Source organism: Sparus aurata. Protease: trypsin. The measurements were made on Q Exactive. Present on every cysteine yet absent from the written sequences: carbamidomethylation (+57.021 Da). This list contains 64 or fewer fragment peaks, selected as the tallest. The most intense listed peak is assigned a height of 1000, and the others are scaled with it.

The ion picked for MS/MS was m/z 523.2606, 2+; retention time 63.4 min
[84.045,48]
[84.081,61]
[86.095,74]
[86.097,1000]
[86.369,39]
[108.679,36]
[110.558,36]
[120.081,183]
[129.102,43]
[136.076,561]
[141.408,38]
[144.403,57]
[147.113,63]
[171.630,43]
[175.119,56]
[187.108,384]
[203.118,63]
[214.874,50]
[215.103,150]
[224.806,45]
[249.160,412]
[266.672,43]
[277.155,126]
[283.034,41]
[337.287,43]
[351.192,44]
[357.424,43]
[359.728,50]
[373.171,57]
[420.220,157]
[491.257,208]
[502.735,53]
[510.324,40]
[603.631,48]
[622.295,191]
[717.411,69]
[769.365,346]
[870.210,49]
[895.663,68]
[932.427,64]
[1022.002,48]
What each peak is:
y1: 175.12
y4: 420.22
y5: 491.26
y6: 622.30
y7: 769.37
y8: 932.43
b2: 277.16
a2: 249.16
imm. L/I: 86.10
imm. F: 120.08
imm. Y: 136.08
Best hit: IYFMAGTSR
Conf.: 99%
Other possibilities: none
Monoisotopic mass: 1044.5063 Da | Intensity explained: 63% | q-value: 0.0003 | Neutral mass: 1044.507 Da | Residues whose order the peaks leave open: G6-S8